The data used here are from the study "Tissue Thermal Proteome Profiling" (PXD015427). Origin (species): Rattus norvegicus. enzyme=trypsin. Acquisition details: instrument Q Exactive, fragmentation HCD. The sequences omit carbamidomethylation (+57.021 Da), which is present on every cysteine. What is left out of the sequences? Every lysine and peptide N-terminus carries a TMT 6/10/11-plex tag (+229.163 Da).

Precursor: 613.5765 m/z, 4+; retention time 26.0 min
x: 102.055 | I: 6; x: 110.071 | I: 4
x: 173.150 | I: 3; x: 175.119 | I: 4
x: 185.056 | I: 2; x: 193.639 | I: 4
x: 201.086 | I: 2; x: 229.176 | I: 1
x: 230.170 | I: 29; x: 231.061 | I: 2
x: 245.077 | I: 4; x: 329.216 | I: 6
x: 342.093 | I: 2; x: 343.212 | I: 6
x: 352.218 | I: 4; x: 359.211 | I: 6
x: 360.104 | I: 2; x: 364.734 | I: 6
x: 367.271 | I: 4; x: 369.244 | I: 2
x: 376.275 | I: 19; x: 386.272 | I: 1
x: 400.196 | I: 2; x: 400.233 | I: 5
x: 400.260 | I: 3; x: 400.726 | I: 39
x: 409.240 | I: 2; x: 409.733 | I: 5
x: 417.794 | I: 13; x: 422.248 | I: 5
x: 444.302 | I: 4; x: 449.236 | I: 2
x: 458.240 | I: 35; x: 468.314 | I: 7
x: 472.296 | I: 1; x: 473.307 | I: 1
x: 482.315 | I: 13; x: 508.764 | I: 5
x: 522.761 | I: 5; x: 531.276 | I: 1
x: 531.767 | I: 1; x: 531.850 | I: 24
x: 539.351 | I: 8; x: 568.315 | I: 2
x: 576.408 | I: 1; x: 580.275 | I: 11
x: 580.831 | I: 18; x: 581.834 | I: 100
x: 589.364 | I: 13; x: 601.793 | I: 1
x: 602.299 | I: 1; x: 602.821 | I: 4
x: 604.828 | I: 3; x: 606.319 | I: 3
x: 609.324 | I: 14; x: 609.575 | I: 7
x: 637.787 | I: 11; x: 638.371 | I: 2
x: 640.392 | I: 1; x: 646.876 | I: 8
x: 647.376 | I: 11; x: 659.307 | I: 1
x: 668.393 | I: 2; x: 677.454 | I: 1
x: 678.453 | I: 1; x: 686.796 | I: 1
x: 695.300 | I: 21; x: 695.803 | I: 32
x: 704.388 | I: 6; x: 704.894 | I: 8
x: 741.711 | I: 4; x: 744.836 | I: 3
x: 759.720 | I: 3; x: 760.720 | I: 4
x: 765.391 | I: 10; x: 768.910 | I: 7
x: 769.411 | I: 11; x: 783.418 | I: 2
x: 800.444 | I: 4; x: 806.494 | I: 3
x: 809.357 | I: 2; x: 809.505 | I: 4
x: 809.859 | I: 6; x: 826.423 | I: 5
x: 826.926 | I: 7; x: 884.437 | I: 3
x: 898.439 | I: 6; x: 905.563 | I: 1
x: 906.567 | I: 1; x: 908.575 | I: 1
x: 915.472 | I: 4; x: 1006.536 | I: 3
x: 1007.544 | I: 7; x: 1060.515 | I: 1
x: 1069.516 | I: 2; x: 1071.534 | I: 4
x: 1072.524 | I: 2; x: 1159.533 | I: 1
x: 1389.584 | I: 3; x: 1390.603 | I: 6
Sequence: RVAEDDEDDDVETKK
Confidence: 99%
PTMs: only the fixed ones
Molecular formula: C94[13C]12H174N23[15N]3O39
Precursor error: +1.0 ppm
Observed mass: 2450.277 Da
Residues the ladder does not order: V2-E4
Labelled peaks: 376.275 y1+, 367.271 y2++, 417.794 y3++, 482.315 y4++, 531.850 y5++, 589.364 y6++, 646.876 y7++, 704.388 y8++, 768.910 y9++, 826.423 y10++, 386.272 b1+, 193.639 b1++, 343.212 b4++, 800.444 b5+, 400.726 b5++, 915.472 b6+, 458.240 b6++, 522.761 b7++, 1159.533 b8+, 580.275 b8++, 637.787 b9++, 1389.584 b10+, 695.300 b10++, 744.836 b11++, 809.357 b12++, 473.307 y4-H2O++, 468.314 b2-NH3+, 539.351 b3-NH3+, 668.393 b4-NH3+, 783.418 b5-NH3+, 898.439 b6-NH3+, 449.236 b6-H2O++, 609.324 precursor-NH3++++, 201.086 internal-AE, 231.061 internal-DD, 245.077 internal-ED, 342.093 internal-EDD-H2O, 360.104 internal-EDD, 102.055 imm. E, 230.170 whole tag, 609.575 precursor-NH3++++ isotope, 647.376 y7++ isotope, 695.803 b10++ isotope, 704.894 y8++ isotope, 769.411 y9++ isotope, 826.926 y10++ isotope